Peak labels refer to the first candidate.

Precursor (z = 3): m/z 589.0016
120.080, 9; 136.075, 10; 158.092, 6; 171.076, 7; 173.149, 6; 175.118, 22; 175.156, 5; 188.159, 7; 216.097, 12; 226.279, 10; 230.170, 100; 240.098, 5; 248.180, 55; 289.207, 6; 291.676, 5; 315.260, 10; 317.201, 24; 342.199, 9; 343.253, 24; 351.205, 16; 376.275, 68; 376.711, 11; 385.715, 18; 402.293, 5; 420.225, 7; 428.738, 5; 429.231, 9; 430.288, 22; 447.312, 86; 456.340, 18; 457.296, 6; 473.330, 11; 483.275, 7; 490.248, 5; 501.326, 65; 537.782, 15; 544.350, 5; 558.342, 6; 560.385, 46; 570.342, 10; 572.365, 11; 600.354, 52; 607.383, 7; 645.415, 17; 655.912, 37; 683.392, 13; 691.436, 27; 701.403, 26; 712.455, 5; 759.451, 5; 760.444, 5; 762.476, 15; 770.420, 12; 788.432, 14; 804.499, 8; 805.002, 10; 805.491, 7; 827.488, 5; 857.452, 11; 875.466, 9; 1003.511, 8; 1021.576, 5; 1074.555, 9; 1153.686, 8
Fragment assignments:
y1 +K(+229.16) 376.275
y2 +A 447.312
y4 +ML 691.436
y5 +A 762.476
b1 +(+229.16)-S 317.201
b4 +PSV 600.354
b5 +T 701.403
b6 +S 788.432
b7 +S 875.466
b9 +QA 1074.555
y2-NH3 430.288
b3-H2O 483.275
b5-H2O 683.392
b6-H2O 770.420
b7-H2O 857.452
a1 289.207
cleaved tag 230.170
Candidate peptides: {"(+229.16)-SPSVTSSQAMLAK(+229.16)": "almost certain, 99%"}
Monoisotopic mass: 1763.9857 Da | Mass error: -1.6 ppm | Intensity explained: 46% | Bond coverage: 9 of 12 | From protein: Zinc finger protein 280D (ZNF280D, Q6N043) | Residues: 211-223 | Order taken from the database: P2-V4, M10-L11

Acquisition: The sample analysed here came from Homo sapiens. The sample: strain: SaOS-2; material: osteosarcoma cells; tmt mix: MST4 overexpression and empty vector control, three replicates each. Peptides were produced with trypsin as the protease. The mass spectrometer used was Orbitrap Fusion, with HCD as the fragmentation method.